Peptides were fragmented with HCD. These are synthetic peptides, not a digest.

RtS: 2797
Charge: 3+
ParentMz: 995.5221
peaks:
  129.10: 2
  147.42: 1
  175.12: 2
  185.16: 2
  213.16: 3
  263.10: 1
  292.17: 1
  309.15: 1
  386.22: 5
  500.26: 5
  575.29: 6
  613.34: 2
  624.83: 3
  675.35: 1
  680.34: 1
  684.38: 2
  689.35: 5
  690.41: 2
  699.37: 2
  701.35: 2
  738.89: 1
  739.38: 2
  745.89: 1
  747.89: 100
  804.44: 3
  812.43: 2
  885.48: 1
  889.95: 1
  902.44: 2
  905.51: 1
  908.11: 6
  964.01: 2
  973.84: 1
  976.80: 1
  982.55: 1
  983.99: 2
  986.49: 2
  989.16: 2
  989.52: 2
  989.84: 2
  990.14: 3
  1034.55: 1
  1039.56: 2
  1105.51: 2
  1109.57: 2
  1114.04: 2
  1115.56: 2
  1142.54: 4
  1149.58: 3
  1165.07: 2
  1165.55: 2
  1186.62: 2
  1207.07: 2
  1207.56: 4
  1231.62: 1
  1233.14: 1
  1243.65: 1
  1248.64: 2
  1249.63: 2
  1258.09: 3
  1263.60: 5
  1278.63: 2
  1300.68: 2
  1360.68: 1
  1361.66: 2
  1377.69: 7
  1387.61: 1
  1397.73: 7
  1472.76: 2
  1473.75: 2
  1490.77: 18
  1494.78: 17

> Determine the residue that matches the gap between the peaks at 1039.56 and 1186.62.
gap=147.06; residue=phenylalanine (F); residue mass=147.07

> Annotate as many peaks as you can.
175.12 = y1 +R | 386.22 = y3 +PN | 500.26 = y4 +N | 613.34 = y5 +L | 684.38 = y6 +A | 812.43 = y7 +Q | 982.55 = y9 +GL | 1039.56 = y10 +G | 1186.62 = y11 +F | 1243.65 = y12 +G | 1300.68 = y13 +G | 1397.73 = y14 +P | 699.37 = y14^2+ | 1494.78 = y15 +P | 747.89 = y15^2+ | 804.44 = y16^2+ +L | 213.16 = b2 +VL | 690.41 = b6 | 905.51 = b8 +SQ | 1034.55 = b9 +E | 1149.58 = b10 +D | 575.29 = b10^2+ | 1248.64 = b11 +V | 624.83 = b11^2+ | 1377.69 = b12 +E | 689.35 = b12^2+ | 1490.77 = b13 +L | 745.89 = b13^2+ | 739.38 = y15-17^2+ | 1231.62 = b11-17 | 1360.68 = b12-17 | 680.34 = b12-18^2+ | 1472.76 = b13-18 | 1473.75 = b13-17 | 185.16 = a2 | 989.52 = p-18^3+ | 989.84 = p-17^3+ | 292.17 = internal YK | 309.15 = internal PPGG

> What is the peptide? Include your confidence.
VLYKSVSQEDVELPPGGFGGLQALNPNR
Match confidence: confident

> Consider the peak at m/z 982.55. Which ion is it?
The peak at m/z 982.55 is y9: the last 9 residues (GLQALNPNR), charge 1+.

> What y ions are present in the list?
y1, y3, y4, y5, y6, y7, y9, y10, y11, y12, y13, y14, y15 and y16.

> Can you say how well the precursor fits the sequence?
The theoretical m/z is 995.5207, which gives an error of +1.4 ppm.